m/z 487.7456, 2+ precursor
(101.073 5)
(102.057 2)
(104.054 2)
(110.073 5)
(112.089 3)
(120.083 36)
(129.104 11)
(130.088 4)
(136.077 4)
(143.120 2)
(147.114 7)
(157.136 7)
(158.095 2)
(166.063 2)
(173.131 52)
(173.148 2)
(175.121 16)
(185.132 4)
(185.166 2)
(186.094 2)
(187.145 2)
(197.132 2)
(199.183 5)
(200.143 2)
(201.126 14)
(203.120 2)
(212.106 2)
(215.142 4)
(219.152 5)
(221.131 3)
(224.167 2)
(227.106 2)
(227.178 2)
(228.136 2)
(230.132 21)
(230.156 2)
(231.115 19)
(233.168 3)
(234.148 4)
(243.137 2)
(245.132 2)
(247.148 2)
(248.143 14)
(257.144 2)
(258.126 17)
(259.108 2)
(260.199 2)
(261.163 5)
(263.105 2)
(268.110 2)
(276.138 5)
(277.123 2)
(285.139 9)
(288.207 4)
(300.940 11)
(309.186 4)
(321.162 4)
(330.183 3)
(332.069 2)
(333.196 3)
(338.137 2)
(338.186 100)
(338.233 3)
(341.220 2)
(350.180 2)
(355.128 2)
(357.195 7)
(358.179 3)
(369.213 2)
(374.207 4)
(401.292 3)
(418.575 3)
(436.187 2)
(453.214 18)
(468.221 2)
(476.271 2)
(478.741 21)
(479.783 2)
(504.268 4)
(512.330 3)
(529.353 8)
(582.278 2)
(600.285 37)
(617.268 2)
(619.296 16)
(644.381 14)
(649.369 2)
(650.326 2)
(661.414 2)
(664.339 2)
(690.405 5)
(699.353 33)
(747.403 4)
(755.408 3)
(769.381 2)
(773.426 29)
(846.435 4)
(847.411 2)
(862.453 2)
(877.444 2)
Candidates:
* QFVFDYR (prob. 99%)
Modifications: none; Formula: C47H63N11O12; Calculated monoisotopic mass: 973.4658 Da; Mass error: +11.2 ppm; Share of listed intensity explained: 50%; Bonds covered: 5 of 6; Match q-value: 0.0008; Neutral mass: 973.477 Da; Order taken from the database: Q1-F2
Fragment annotation:
m/z 175.121: y1
m/z 338.186: y2
m/z 453.214: y3
m/z 600.285: y4
m/z 699.353: y5
m/z 350.180: y5²⁺
m/z 276.138: b2
m/z 158.095: y1-NH3
m/z 321.162: y2-NH3
m/z 436.187: y3-NH3
m/z 582.278: y4-H2O
m/z 258.126: b2-H2O
m/z 259.108: b2-NH3
m/z 357.195: b3-H2O
m/z 358.179: b3-NH3
m/z 504.268: b4-H2O
m/z 619.296: b5-H2O
m/z 101.073: a1
m/z 248.143: a2
m/z 478.741: p-H2O²⁺
m/z 219.152: internal FV-CO
m/z 247.148: internal FV
m/z 263.105: internal FD
m/z 112.089: imm(R-NH3)
m/z 120.083: imm(F)
m/z 136.077: imm(Y)

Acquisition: Experimental condition: material: bacterial cells; medium: meat simulation medium; time: exponential growth phase. Digested with trypsin. Mass spectrometer Q Exactive HF-X, fragmentation HCD.